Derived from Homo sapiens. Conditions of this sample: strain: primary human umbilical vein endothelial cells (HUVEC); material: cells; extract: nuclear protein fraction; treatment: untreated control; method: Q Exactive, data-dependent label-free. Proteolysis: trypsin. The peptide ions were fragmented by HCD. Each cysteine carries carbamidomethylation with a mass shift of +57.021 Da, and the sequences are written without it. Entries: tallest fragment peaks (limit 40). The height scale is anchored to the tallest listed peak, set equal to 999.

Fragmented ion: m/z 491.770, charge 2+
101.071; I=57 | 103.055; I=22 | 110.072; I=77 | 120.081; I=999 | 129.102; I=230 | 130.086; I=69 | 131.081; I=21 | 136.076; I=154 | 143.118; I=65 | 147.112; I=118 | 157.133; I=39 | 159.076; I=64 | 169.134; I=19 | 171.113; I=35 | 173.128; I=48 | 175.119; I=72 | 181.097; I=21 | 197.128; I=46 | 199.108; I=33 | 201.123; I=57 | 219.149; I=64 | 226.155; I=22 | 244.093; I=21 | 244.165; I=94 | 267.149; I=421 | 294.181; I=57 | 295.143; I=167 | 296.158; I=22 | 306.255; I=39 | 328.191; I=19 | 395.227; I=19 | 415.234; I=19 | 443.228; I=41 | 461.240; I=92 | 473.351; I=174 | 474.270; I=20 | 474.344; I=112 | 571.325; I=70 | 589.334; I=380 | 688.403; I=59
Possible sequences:
1. FFVPPTFK	0.90
Modified residues: none; Formula: C52H71N9O10; Monoisotopic mass: 981.5324 Da; Share of listed intensity explained: 68%; Cleavages seen: 5 of 7; Observed mass: 981.525 Da; Order taken from the database: none
Ion assignments: y1 147.112, y2 294.181, y3 395.227, y5 589.334, y6 688.403, b2 295.143, y1-H2O 129.102, y1-NH3 130.086, y4-H2O 474.270, y5-H2O 571.325, a2 267.149, int VP-CO 169.134, int PT-CO 171.113, int PT-H2O 181.097, int VP 197.128, int PT 199.108, int PPT 296.158, int PPTF 443.228, imm. F 120.081